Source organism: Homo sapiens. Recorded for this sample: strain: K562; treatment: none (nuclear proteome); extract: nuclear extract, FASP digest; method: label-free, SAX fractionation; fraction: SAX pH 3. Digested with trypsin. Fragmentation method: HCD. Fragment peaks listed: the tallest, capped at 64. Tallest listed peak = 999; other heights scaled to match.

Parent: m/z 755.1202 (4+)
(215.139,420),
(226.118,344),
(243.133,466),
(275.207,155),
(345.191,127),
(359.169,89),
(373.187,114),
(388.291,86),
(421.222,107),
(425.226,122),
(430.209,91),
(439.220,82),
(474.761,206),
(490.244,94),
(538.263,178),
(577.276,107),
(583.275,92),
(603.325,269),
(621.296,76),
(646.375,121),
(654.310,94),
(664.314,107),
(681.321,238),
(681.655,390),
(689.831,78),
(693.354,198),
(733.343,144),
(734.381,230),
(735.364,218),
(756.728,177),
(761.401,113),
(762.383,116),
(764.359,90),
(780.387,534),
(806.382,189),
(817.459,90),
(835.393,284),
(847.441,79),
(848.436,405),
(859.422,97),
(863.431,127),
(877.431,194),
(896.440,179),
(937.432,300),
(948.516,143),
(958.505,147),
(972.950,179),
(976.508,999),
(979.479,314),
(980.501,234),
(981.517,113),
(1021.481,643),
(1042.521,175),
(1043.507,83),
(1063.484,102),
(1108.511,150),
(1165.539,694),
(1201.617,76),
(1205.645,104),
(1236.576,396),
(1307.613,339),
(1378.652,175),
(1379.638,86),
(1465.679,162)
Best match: LELAEHSPVPAGFGFSAAAGEMSDEEIKK (99%)
Modifications: none
Chemical formula: C133H205N33O45S
Theoretical neutral mass: 3016.4488 Da
Error: +1.0 ppm
Share of listed intensity explained: 75%
Backbone bonds with an ion: 21 of 28
Protein match: BRCA1-associated protein (BRAP, Q7Z569)
Species: Homo sapiens
Matched peaks: 976.508: b9; 1165.539: y10; 1021.481: y20²⁺; 780.387: b7; 243.133: b2; 215.139: a2; 848.436: y7; 1236.576: y11; 681.655: y20³⁺ M+1; 226.118: PAG internal; 1307.613: y12; 979.479: y8; 937.432: y18²⁺; 835.393: y16²⁺; 681.321: y20³⁺; 693.354: b6; 877.431: b8; 972.950: y19²⁺; 1378.652: y13; 1465.679: y14; 275.207: y2; 1108.511: y9; 958.505: b9-H2O; 733.343: y14²⁺; 948.516: a9; 646.375: y5; 762.383: b7-H2O; 373.187: PAGF internal; 761.401: y6; 421.222: HSPV internal; 577.276: PAGFGF internal; 859.422: b8-H2O; 490.244: y8²⁺; 654.310: y12²⁺; 583.275: y10²⁺; 430.209: PAGFG internal; 388.291: y3; 1379.638: y27-NH3²⁺; 439.220: b8²⁺; 689.831: y13²⁺; 1201.617: b12